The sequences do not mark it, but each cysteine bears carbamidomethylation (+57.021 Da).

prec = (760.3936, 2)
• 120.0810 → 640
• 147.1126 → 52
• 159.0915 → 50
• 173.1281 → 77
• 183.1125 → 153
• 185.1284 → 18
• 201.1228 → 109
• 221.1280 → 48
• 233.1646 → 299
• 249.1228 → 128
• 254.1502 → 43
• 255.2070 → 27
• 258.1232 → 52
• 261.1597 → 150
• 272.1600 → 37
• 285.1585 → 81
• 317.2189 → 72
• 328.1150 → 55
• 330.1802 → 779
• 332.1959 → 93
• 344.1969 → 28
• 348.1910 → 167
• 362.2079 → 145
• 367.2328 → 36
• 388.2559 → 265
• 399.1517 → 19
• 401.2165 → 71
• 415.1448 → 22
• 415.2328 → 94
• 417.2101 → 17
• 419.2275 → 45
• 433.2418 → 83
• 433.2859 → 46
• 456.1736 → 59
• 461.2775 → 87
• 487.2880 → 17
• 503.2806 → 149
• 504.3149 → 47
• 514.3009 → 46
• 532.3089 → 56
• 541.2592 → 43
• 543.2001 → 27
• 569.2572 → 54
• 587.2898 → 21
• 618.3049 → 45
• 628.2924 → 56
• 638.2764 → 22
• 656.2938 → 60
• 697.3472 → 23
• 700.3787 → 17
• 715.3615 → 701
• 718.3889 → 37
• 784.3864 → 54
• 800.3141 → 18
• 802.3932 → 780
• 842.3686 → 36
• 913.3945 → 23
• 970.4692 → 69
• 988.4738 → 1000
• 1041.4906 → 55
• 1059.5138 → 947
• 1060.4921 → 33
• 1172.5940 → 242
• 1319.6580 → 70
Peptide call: VTFIAWSPDDAGIK [0.99]
PTMs: none
Share of listed intensity explained: 90%
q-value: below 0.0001
Source protein: Cofilin (SMACR_12757, A0A8S9A0L3)
Observed mass: 1518.773 Da
Stretches of unproven order: V1-T2, G12-I13
Peak identities: {"imm F": 120.0810, "y1": 147.1126, "imm W": 159.0915, "a2": 173.1281, "b2-H2O": 183.1125, "int. IA": 185.1284, "b2": 201.1228, "int. TF-CO": 221.1280, "int. FI-CO": 233.1646, "int. TF": 249.1228, "int. AW": 258.1232, "int. FI": 261.1597, "y3": 317.2189, "int. PDD": 328.1150, "b3-H2O": 330.1802, "int. FIA": 332.1959, "int. TFI-H2O": 344.1969, "b3": 348.1910, "int. TFI": 362.2079, "y4": 388.2559, "int. PDDA": 399.1517, "int. SPDD": 415.1448, "int. TFIA": 433.2418, "int. PDDAG": 456.1736, "b4": 461.2775, "y5": 503.2806, "a5": 504.3149, "b5-H2O": 514.3009, "b5": 532.3089, "int. PDDAGI": 569.2572, "y6": 618.3049, "y7-H2O": 697.3472, "b6-H2O": 700.3787, "y7": 715.3615, "b6": 718.3889, "y8-H2O": 784.3864, "y8": 802.3932, "y9-H2O": 970.4692, "y9": 988.4738, "y10-H2O": 1041.4906, "y10": 1059.5138, "y11": 1172.5940, "y12": 1319.6580}

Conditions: The biological source of the sample is Sordaria macrospora. Experimental condition: strain: R19027 (wild type); genotype: wild type; genome: PRJNA391581; material: mycelium; time: 7 days; medium: BMM liquid medium; method: trypsin digestion, pH 8. Digested with trypsin.